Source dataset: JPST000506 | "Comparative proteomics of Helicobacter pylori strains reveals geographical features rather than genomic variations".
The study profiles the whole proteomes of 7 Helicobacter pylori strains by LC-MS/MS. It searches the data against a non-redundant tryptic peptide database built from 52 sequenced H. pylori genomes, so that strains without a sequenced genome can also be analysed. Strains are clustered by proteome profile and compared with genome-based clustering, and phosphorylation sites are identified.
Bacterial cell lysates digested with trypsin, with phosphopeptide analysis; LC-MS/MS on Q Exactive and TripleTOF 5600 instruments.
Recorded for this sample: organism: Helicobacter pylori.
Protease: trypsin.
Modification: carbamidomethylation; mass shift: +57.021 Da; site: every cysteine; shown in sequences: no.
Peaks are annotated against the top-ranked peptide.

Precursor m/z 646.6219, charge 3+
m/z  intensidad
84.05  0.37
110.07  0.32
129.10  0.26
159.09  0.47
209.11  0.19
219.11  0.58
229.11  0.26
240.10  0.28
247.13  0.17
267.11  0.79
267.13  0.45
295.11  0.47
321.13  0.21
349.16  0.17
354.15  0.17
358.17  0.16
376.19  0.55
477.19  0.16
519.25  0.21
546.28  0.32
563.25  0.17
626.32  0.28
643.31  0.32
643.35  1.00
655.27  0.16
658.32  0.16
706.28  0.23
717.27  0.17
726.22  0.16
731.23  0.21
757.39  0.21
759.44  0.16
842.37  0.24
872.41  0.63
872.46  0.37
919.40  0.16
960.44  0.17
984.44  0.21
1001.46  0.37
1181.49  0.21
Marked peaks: 129.10 y1-H2O | 159.09 immonium W | 267.11 a2 | 295.11 b2 | 358.17 y3-H2O | 376.19 y3 | 546.28 y5 | 626.32 y6-NH3 | 643.35 y6 | 757.39 y7 | 872.41 y8 | 984.44 y9-NH3 | 1001.46 y9
Ranking:
  YMVENNWEDNPGINDK [fairly high, 90%]
Theoretical neutral mass: 1936.8261 Da | Precursor mass error: +9.1 ppm | Matched intensity: 47% | Bond coverage: 7 of 15 | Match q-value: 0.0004 | Residues whose order the peaks leave open: Y1-M2, V3-W7, G12-I13, N14-K16